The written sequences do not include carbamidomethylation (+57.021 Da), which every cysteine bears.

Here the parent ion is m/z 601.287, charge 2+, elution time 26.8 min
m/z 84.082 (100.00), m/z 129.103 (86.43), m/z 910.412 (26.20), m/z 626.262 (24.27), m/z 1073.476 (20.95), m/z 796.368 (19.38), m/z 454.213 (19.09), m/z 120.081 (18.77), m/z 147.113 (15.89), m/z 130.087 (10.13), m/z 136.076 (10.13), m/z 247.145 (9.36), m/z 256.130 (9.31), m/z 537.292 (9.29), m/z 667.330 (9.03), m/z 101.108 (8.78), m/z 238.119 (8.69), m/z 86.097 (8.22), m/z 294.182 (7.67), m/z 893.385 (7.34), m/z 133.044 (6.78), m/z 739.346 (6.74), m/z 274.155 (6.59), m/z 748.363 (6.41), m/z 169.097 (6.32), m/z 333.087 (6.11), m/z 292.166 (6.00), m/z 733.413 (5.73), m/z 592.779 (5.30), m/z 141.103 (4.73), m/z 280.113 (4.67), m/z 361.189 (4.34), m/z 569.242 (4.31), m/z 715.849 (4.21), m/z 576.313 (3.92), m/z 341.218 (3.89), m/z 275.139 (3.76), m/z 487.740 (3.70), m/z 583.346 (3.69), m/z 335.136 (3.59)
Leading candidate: KYNGIGDCFK
Conf.: very strong
PTMs: only the fixed ones; Chemical formula: C53H80N14O16S; Theoretical neutral mass: 1200.5597 Da; Explained intensity: 84%; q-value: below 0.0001; Source protein: ADP/ATP translocase (FUG_LOCUS355984, A0A2H3FKN8); Organism: Gibberella zeae; Measured neutral mass: 1200.559 Da; Stretches of unproven order: none
Ions assigned:
| m/z | ion |
|---|---|
| 147.113 | y1+ +K |
| 294.182 | y2+ +F |
| 454.213 | y3+ +C |
| 569.242 | y4+ +D |
| 626.262 | y5+ +G |
| 739.346 | y6+ +I |
| 796.368 | y7+ +G |
| 910.412 | y8+ +N |
| 1073.476 | y9+ +Y |
| 292.166 | b2+ +KY |
| 576.313 | b5+ +NGI |
| 748.363 | b7+ +GD |
| 129.103 | y1-H2O+ |
| 130.087 | y1-NH3+ |
| 893.385 | y8-NH3+ |
| 274.155 | b2-H2O+ |
| 275.139 | b2-NH3+ |
| 101.108 | a1+ |
| 592.779 | p-NH3++ |
| 333.087 | internal GDC |
| 335.136 | internal YNG |
| 84.082 | K-NH3 immonium |
| 86.097 | L/I immonium |
| 120.081 | F immonium |
| 133.044 | C(cam) immonium |
| 136.076 | Y immonium |

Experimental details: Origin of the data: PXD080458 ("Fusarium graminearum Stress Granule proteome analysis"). Sampled organism(s): Fusarium graminearum. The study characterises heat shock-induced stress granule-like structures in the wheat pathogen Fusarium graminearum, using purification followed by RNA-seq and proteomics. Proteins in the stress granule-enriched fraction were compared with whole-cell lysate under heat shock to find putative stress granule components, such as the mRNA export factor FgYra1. Sample details: extract: stress granule-enriched fraction. Protease: trypsin. Data were collected on Q Exactive.